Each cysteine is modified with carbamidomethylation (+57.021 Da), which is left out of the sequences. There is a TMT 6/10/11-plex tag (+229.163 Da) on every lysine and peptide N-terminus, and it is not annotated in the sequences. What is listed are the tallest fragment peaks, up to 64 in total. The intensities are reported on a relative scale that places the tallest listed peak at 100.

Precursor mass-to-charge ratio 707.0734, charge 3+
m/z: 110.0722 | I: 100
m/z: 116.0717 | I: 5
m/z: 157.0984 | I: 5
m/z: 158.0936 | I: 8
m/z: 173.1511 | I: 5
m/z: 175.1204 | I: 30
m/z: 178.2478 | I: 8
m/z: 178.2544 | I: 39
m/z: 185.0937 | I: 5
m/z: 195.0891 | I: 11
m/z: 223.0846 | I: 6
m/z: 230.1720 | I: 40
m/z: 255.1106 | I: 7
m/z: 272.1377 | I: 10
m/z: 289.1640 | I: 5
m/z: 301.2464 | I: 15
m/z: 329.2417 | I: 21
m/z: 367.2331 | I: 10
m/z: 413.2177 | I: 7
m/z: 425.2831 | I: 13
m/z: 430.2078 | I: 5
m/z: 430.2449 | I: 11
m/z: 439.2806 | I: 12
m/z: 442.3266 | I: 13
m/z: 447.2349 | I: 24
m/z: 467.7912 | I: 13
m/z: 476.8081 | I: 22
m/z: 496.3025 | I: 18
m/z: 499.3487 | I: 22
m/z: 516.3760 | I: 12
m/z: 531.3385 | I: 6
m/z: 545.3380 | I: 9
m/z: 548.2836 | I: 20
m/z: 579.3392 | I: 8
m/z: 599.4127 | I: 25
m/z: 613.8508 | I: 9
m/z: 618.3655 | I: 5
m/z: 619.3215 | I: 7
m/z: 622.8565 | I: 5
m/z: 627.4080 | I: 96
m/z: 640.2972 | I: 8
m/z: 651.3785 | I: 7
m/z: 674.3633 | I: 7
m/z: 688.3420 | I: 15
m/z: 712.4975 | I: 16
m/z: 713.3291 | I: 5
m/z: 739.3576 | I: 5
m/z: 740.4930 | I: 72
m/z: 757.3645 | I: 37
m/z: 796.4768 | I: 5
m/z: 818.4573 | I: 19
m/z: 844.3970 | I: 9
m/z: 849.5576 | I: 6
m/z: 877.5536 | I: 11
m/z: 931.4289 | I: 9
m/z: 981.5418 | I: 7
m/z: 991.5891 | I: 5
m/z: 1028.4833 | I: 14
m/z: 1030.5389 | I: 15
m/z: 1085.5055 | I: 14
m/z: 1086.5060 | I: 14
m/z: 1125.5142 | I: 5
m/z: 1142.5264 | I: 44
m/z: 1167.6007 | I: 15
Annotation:
mz,ion
175.12,y1 +R
430.24,y4 +PAS
818.46,y7 +FIQ
1030.54,y9 +PD
1167.60,y10 +H
367.23,b1 +H
476.81,b4 2+ +IKD
545.34,b5 2+ +H
651.38,b7 2+ +PD
158.09,y1-NH3
413.22,y4-NH3
110.07,Imm-H
230.17,tag ion
Putative IDs:
- HIKDHPDFIQPASR (0.90)
Mods: only the fixed ones | Mass error: +11.5 ppm | Backbone bonds with an ion: 6 of 13 | Order not fixed by the main ion series: I2-D4, P6-D7, F8-Q10, P11-S13

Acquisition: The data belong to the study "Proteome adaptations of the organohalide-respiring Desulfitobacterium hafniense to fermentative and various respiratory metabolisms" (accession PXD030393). The sample comes from Desulfitobacterium hafniense DCB-2. Digestion enzyme: trypsin. Instrument and fragmentation method: Orbitrap Fusion Lumos, HCD.